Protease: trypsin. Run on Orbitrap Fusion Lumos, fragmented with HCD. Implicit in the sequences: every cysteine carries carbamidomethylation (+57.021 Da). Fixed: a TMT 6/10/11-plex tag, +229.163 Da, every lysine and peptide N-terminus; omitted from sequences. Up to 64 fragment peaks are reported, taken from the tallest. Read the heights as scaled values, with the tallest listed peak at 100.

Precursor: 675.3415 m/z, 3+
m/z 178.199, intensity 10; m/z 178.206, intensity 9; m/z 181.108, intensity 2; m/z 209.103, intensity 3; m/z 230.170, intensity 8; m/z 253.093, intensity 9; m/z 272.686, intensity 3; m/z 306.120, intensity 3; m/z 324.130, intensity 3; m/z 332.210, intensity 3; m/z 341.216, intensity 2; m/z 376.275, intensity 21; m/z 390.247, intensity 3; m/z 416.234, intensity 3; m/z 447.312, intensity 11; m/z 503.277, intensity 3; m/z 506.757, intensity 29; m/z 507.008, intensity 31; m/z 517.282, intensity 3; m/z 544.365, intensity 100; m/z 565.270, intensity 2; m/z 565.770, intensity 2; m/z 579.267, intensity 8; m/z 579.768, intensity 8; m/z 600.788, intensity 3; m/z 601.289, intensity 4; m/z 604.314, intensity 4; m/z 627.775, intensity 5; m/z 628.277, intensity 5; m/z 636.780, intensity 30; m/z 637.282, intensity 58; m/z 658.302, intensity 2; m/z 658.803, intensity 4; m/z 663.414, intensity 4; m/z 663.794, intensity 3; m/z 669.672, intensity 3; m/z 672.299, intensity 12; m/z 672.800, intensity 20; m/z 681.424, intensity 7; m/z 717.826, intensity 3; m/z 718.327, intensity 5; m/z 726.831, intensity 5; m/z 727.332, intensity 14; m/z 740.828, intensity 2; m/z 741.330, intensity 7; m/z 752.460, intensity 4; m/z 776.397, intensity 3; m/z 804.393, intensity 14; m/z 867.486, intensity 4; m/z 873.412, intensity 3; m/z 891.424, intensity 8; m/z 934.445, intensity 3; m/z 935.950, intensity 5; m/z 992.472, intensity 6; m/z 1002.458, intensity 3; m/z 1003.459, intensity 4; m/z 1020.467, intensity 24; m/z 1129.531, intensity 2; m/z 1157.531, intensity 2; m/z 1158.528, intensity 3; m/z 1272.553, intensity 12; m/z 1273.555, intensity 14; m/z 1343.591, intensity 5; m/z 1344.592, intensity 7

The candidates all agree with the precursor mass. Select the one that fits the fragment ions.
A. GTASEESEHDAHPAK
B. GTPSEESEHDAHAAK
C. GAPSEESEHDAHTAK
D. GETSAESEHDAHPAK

Choice D (GETSAESEHDAHPAK). Matched b and y ions: 18 for A, 2 for B, 2 for C and 21 for D.

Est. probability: 99%
What each peak is:
544.365 → y3
636.780 → b10²⁺
1020.467 → b8
376.275 → y1
672.800 → b11²⁺ isotope
804.393 → b6
1273.555 → b10 isotope
672.299 → b11²⁺
1272.553 → b10
447.312 → y2
253.093 → internal HD
579.768 → b9²⁺ isotope
230.170 → intact tag
579.267 → b9²⁺
891.424 → b7
681.424 → y4
1344.592 → b11 isotope
992.472 → a8
628.277 → b10-H2O²⁺ isotope
627.775 → b10-H2O²⁺
1343.591 → b11
663.414 → y4-H2O
867.486 → y6
752.460 → y5
1003.459 → b8-H2O isotope
604.314 → b4
324.130 → internal HDA
1158.528 → b9 isotope
873.412 → b7-H2O
209.103 → internal AH
1002.458 → b8-H2O
776.397 → a6
272.686 → y3²⁺
517.282 → b3
416.234 → b2
1129.531 → a9
181.108 → internal AH-CO
1157.531 → b9
740.828 → b12²⁺
341.216 → y4²⁺